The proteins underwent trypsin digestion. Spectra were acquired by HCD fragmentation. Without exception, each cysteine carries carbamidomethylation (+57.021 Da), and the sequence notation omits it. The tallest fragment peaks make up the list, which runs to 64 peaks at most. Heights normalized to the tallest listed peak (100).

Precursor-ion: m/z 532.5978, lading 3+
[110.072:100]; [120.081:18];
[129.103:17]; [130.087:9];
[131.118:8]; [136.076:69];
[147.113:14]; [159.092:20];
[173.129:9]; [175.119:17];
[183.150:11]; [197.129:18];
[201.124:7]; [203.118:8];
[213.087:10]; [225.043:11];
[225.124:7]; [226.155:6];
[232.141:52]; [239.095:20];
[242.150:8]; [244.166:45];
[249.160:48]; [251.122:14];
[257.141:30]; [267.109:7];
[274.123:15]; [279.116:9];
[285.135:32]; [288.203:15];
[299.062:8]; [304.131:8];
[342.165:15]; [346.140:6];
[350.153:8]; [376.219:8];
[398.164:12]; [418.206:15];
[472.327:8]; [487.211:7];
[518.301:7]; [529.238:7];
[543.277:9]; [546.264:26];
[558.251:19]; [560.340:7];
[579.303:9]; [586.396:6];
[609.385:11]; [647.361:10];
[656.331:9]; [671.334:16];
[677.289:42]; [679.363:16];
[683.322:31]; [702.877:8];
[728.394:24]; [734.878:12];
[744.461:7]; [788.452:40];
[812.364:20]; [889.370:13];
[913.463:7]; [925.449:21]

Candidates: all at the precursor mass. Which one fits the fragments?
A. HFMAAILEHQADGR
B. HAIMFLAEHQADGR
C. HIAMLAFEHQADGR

Choice A (HFMAAILEHQADGR). Matched b and y fragment ions: 14 for A, 8 for B and 8 for C.

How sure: 99%
What each peak is:
110.072 → imm(H)
120.081 → imm(F)
175.119 → y1
232.141 → y2
251.122 → int FM-28
257.141 → a2
267.109 → int EH
274.123 → int MAA
279.116 → int FM
285.135 → b2
342.165 → y6^2
350.153 → int FMA
398.164 → b3-18
418.206 → y4
487.211 → b4
529.238 → y5-17
546.264 → y5
558.251 → b5
656.331 → y12^2
671.334 → b6
683.322 → y6
812.364 → y7
913.463 → b8
925.449 → y8